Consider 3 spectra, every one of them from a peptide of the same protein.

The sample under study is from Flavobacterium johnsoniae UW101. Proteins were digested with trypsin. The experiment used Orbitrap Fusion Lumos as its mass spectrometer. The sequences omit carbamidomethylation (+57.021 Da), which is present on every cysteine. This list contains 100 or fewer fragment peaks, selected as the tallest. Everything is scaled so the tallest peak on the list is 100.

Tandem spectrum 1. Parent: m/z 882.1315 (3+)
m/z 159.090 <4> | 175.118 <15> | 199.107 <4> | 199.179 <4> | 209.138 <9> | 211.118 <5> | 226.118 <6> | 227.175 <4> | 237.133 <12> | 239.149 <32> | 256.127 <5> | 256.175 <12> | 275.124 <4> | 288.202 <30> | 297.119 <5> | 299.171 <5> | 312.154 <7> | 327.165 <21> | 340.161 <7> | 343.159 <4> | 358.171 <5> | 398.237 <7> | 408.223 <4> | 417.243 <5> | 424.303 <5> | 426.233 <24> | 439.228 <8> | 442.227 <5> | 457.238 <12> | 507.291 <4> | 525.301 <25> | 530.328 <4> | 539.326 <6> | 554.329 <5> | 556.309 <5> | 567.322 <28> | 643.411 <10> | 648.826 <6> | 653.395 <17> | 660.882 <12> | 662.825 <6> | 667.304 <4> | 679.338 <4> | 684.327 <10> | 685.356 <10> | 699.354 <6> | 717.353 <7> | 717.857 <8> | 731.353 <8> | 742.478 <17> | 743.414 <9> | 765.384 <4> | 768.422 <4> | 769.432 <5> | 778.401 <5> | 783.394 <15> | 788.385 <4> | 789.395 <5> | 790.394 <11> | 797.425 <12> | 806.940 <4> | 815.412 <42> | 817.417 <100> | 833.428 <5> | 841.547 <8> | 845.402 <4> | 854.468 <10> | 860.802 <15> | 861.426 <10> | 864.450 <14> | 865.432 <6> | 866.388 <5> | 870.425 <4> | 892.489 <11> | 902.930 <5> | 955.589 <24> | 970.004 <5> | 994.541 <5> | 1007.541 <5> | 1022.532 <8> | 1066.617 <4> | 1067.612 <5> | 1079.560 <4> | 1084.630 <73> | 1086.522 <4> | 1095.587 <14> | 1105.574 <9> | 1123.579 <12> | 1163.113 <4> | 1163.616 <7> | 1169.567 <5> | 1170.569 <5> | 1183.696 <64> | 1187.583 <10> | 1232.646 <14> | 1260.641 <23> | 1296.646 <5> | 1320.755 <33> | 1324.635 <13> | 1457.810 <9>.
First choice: VRPVDM[Oxidation]FPQTHHVENVVLLELR
Confidence: very strong, 99%
Fragment assignments: 175.118 y1+, 288.202 y2+, 417.243 y3+, 530.328 y4+, 643.411 y5+, 742.478 y6+, 841.547 y7+, 955.589 y8+, 1084.630 y9+, 1183.696 y10+, 1320.755 y11+, 660.882 y11++, 1457.810 y12+, 892.489 y15++, 256.175 b2+, 567.322 b5+, 861.426 b7+, 1187.583 b10+, 1324.635 b11+, 662.825 b11++, 731.353 b12++, 845.402 b14++, 1066.617 y9-H2O+, 1067.612 y9-NH3+, 239.149 b2-NH3+, 797.425 b7-CH4SO+, 1022.532 b9-CH4SO+, 1123.579 b10-CH4SO+, 1169.567 b10-H2O+, 1260.641 b11-CH4SO+, 1105.574 b19-H2O++, 539.326 a5+, 833.428 a7+, 1296.646 a11+, 860.802 precursor-CH4SO+++, 199.179 LL-CO internal, 209.138 HV-CO internal, 226.118 PQ internal, 227.175 LL internal, 237.133 HV internal, 275.124 HH internal, 312.154 PVD internal, 327.165 PQT internal, 343.159 VEN internal, 442.227 VENV internal, 1170.569 b10-H2O+ iso1

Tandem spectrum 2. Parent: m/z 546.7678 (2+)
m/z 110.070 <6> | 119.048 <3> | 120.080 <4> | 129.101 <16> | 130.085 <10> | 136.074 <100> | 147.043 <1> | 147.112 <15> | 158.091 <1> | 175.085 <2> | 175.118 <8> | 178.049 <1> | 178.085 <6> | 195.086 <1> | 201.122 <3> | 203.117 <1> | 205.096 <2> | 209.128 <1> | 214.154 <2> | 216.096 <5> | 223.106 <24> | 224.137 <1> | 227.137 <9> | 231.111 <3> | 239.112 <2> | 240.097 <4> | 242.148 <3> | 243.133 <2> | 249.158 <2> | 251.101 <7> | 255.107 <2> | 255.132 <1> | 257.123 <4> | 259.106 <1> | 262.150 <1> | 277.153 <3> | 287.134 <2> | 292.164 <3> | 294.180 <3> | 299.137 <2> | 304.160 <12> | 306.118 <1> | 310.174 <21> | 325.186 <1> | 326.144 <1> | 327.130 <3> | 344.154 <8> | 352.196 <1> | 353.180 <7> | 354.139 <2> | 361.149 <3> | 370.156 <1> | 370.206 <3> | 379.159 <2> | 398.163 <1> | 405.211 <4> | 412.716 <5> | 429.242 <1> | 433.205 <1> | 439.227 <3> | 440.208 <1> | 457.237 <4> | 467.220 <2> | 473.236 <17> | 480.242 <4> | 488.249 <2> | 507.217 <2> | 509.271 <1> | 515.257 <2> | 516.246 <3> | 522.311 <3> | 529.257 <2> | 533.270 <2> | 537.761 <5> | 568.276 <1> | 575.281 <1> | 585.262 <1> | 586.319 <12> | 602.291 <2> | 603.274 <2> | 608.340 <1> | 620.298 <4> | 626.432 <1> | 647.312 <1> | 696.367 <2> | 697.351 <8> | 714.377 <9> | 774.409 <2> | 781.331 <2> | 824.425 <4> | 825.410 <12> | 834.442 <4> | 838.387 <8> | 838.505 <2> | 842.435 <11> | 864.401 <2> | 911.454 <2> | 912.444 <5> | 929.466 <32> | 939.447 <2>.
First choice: YSQQLYYK
Confidence: very strong, 99%
Fragment assignments: 147.112 y1+, 310.174 y2+, 473.236 y3+, 586.319 y4+, 714.377 y5+, 842.435 y6+, 929.466 y7+, 251.101 b2+, 379.159 b3+, 507.217 b4+, 620.298 b5+, 129.101 y1-H2O+, 130.085 y1-NH3+, 292.164 y2-H2O+, 697.351 y5-NH3+, 825.410 y6-NH3+, 911.454 y7-H2O+, 912.444 y7-NH3+, 361.149 b3-H2O+, 602.291 b5-H2O+, 603.274 b5-NH3+, 223.106 a2+, 537.761 precursor-H2O++, 214.154 QL-CO internal, 216.096 SQ internal, 242.148 QL internal, 249.158 LY-CO internal, 257.123 QQ internal, 277.153 LY internal, 299.137 YY-CO internal, 326.144 SQQ-H2O internal, 327.130 YY internal, 344.154 SQQ internal, 370.206 QQL internal, 405.211 QLY internal, 457.237 SQQL internal, 533.270 QQLY internal, 568.276 QLYY internal, 136.074 imm(Y)

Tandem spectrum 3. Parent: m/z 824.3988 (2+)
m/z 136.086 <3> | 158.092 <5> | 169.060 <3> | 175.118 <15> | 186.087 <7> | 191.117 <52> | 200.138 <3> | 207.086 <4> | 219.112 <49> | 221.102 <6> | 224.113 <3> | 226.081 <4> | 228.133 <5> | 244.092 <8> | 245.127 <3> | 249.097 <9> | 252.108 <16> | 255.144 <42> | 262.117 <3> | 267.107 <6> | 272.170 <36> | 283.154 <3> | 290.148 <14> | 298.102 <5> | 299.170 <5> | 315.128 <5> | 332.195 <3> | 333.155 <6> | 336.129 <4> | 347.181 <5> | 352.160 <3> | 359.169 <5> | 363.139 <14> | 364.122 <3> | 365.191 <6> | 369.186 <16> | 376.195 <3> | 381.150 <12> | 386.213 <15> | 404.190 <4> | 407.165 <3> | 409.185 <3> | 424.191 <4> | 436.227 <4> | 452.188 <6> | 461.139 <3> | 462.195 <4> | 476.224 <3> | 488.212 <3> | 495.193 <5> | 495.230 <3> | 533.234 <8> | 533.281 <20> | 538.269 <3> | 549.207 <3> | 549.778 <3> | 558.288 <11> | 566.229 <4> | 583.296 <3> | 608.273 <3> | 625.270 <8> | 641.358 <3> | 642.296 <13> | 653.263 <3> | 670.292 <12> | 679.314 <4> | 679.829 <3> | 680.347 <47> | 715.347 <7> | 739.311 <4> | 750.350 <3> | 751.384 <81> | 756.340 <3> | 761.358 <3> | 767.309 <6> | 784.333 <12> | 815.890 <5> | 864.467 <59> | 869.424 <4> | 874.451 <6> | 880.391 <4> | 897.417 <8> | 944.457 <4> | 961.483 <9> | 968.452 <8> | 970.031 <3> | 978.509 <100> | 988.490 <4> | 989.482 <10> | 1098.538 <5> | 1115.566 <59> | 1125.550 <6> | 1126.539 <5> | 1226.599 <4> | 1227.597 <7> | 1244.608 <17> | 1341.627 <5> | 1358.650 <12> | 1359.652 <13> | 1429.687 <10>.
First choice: AFANEHNLAFFNPR
Confidence: very strong, 99%
Fragment assignments: 175.118 y1+, 272.170 y2+, 386.213 y3+, 533.281 y4+, 680.347 y5+, 751.384 y6+, 864.467 y7+, 978.509 y8+, 1115.566 y9+, 558.288 y9++, 1244.608 y10+, 1358.650 y11+, 679.829 y11++, 1429.687 y12+, 715.347 y12++, 219.112 b2+, 290.148 b3+, 404.190 b4+, 533.234 b5+, 670.292 b6+, 784.333 b7+, 897.417 b8+, 968.452 b9+, 158.092 y1-NH3+, 255.144 y2-NH3+, 369.186 y3-NH3+, 961.483 y8-NH3+, 1098.538 y9-NH3+, 549.778 y9-NH3++, 1226.599 y10-H2O+, 1341.627 y11-NH3+, 653.263 b6-NH3+, 767.309 b7-NH3+, 880.391 b8-NH3+, 191.117 a2+, 376.195 a4+, 642.296 a6+, 756.340 a7+, 869.424 a8+, 815.890 precursor-NH3++, 186.087 AN internal, 200.138 NL-CO internal, 224.113 HN-CO internal, 226.081 NE-H2O internal, 228.133 NL internal, 244.092 NE internal, 249.097 EH-H2O internal, 252.108 HN internal, 262.117 FN internal, 267.107 EH internal, 299.170 NLA internal, 315.128 ANE internal, 332.195 LAF internal, 333.155 FAN internal, 359.169 FNP internal, 363.139 NEH-H2O internal, 365.191 HNL internal, 381.150 NEH internal, 409.185 FFN internal, 436.227 HNLA internal, 452.188 ANEH internal, 462.195 FANE internal, 495.193 NEHN internal, 1359.652 y11+ iso1

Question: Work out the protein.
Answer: RNA methyltransferase, TrmA family (Fjoh_2500, A5FGZ1).

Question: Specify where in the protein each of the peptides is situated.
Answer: YSQQLYYK (93-100), AFANEHNLAFFNPR (195-208), VRPVDMFPQTHHVENVVLLELR (449-470).

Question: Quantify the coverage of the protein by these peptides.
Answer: Out of 470 residues, 44; that is 9%.